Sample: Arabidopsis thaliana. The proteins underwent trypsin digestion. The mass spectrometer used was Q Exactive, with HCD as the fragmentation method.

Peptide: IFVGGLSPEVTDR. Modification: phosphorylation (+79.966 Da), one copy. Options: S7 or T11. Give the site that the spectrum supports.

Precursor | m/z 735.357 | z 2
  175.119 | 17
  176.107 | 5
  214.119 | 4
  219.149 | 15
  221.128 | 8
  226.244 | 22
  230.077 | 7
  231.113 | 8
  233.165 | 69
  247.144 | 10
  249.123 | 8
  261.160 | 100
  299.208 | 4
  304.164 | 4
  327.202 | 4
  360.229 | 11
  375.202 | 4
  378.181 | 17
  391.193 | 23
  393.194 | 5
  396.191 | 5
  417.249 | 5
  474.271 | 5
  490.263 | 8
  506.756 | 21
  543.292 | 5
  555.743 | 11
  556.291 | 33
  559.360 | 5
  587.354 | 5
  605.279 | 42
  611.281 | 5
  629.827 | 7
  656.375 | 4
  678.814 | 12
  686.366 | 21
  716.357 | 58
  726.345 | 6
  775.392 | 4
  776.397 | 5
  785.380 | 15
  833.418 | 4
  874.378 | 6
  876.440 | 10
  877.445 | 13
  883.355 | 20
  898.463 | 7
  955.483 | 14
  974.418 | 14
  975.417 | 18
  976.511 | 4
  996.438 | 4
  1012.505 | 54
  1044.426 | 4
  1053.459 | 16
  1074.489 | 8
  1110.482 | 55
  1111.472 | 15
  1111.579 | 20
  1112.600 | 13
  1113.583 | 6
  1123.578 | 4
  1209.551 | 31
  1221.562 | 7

When tested against y3 at 391.193, y4 at 490.263 and y6 at 716.357, the placement at S7 holds and the placement at T11 does not. IFVGGLS[+79.9663]PEVTDR, with S7 as the site.

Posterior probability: 99%
Fragment assignments: 175.119 is y1 | 214.119 is internal VGG | 219.149 is internal FV-CO | 233.165 is a2 | 247.144 is internal FV | 261.160 is b2 | 304.164 is internal FVG | 327.202 is internal VGGL | 360.229 is b3 | 391.193 is y3 | 393.194 is y7-H3PO4 2+ | 417.249 is b4 | 474.271 is b5 | 490.263 is y4 | 506.756 is y10-H3PO4 2+ | 555.743 is y10 2+ | 556.291 is y11-H3PO4 2+ | 559.360 is a6 | 587.354 is b6 | 605.279 is y11 2+ | 629.827 is y12-H3PO4 2+ | 656.375 is b7-H3PO4 | 678.814 is y12 2+ | 686.366 is precursor-H3PO4 2+ | 716.357 is y6 | 726.345 is precursor-H2O 2+ | 785.380 is y7-H3PO4 | 883.355 is y7 | 898.463 is y8-H3PO4 | 955.483 is y9-H3PO4 | 996.438 is y8 | 1012.505 is y10-H3PO4 | 1053.459 is y9 | 1110.482 is y10 | 1111.579 is y11-H3PO4 | 1209.551 is y11